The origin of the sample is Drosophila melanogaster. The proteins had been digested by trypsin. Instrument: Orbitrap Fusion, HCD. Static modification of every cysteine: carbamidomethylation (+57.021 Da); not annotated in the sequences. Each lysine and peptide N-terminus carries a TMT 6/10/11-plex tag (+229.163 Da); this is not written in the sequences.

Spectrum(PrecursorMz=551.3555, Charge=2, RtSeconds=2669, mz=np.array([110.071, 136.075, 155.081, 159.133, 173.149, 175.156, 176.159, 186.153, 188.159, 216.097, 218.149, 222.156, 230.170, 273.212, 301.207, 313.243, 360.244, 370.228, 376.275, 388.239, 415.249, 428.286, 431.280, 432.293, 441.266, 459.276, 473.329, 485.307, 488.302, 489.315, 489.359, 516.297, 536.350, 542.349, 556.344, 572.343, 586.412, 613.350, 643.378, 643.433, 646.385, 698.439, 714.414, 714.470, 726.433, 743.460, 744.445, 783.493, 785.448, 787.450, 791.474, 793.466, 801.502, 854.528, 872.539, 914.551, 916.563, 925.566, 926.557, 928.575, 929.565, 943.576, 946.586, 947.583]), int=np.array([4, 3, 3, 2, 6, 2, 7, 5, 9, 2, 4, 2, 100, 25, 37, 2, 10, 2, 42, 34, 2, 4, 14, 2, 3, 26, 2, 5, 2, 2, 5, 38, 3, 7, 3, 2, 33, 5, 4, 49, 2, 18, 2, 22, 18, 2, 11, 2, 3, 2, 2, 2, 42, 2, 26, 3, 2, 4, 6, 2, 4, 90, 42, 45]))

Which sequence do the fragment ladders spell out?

The precursor m/z of 551.3555 at charge 2+ translates to a neutral mass of 1100.696 Da.

Reading the y ions from the C-terminus, with water plus a proton (19.018) as the start:
y1 376.275: +357.257 = K(+229.16)
y2 489.359: +113.084 = L/I
y3 586.412: +97.053 = P
y4 643.433: +57.021 = G
y5 714.470: +71.037 = A
y6 801.502: +87.032 = S
Beyond the last y ion, up to the whole peptide (MH+): 300.20 = A with the terminal +229.16

b fragments, read from the N-terminus, starting with one proton (1.007):
b1 301.207: +300.200 = A with the terminal +229.16
b2 388.239: +87.032 = S
b3 459.276: +71.037 = A
b4 516.297: +57.021 = G
b5 613.350: +97.053 = P
b6 726.433: +113.083 = L/I
How far from the last b ion to MH+ minus water? 357.26 = K(+229.16)

The peptide ASAGPLK is the match, with a theoretical mass of 1100.696 Da. Telling L from I takes more than these masses.

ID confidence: 99%
Interpreted peaks:
| m/z | ion |
|---|---|
| 230.170 | cleaved tag |
| 643.433 | y4 |
| 376.275 | y1 |
| 801.502 | y6 |
| 516.297 | b4 |
| 301.207 | b1 |
| 388.239 | b2 |
| 586.412 | y3 |
| 459.276 | b3 |
| 273.212 | a1 |
| 714.470 | y5 |
| 698.439 | a6 |
| 726.433 | b6 |
| 431.280 | a3 |
| 360.244 | a2 |
| 542.349 | parent-H2O++ |
| 613.350 | b5 |
| 489.359 | y2 |
| 155.081 | internal-GP |
| 441.266 | b3-H2O |
| 370.228 | b2-H2O |
| 783.493 | y6-H2O |
| 216.097 | internal-SAG |
| 488.302 | a4 |